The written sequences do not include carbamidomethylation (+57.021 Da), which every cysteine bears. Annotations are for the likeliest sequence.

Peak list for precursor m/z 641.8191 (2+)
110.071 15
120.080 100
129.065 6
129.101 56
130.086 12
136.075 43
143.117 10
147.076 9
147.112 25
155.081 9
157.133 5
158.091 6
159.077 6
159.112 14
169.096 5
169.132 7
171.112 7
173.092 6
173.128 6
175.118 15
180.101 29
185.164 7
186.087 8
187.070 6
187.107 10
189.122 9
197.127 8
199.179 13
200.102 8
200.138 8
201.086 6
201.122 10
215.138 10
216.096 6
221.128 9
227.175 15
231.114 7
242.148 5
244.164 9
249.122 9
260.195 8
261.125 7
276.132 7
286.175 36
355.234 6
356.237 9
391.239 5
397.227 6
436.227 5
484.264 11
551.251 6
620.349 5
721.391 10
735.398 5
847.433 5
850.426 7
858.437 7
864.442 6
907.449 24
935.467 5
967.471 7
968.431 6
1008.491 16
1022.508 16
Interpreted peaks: y1 +K = 147.112, y7 = 735.398, y8 +E = 864.442, y9 +A = 935.467, y10 +S = 1022.508, b2 +IM(+15.99) = 261.125, y1-H2O = 129.101, y1-NH3 = 130.086, b2-CH4SO = 197.127, immonium F = 120.080
Call: IM(+15.99)SAEAAAEFVK (prob. 90%)
PTMs: oxidation on M2
Precursor mass error: -3.0 ppm
Intensity explained: 31%
Bond coverage: 5 of 11
Order taken from the database: I1-M2, A6-V11

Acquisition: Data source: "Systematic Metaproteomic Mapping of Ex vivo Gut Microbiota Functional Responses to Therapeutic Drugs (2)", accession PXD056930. Conditions of this sample: organism: human gut metagenome; material: feces (ex vivo cultured gut microbiota). Digestion enzyme: trypsin. The mass spectrometer used was Orbitrap Exploris 480, with HCD as the fragmentation method.